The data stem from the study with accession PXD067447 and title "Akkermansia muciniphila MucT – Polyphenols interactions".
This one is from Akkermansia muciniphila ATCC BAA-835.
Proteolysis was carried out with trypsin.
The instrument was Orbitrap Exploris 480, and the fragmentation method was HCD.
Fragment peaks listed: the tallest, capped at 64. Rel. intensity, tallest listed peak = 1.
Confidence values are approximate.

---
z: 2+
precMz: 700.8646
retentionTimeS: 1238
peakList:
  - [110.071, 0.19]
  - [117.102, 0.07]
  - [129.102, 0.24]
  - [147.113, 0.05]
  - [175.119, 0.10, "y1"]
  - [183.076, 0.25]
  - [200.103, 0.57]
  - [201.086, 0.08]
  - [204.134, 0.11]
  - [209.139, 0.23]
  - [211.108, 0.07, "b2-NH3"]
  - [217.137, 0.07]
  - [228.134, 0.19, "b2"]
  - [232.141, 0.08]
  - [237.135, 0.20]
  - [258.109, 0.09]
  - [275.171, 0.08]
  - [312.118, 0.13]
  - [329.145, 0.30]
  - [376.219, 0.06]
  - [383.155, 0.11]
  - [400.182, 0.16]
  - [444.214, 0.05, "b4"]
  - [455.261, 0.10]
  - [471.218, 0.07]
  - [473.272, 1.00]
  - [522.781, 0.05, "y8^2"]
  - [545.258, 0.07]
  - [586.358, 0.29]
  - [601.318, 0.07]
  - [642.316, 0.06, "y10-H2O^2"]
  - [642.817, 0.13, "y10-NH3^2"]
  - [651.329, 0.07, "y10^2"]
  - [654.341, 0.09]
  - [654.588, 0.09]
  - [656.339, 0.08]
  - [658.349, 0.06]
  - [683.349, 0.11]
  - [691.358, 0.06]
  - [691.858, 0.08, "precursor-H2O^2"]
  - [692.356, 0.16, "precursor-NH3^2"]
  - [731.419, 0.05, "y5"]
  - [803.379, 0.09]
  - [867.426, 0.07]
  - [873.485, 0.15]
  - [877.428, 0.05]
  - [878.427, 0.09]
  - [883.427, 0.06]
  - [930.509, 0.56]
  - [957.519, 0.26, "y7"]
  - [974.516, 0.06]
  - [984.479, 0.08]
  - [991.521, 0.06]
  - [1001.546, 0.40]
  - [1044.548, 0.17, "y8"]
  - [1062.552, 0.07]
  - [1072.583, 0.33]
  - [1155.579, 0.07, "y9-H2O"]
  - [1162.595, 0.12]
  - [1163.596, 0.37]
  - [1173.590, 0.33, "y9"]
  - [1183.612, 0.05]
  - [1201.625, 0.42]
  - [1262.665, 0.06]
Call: VQESPEWLKER, high, 99%
Chemical formula: C62H97N17O20; Calculated mass: 1399.7096 Da; Share of listed intensity explained: 18%; Observed mass: 1399.715 Da; Order not fixed by the main ion series: P5-E6, W7-E10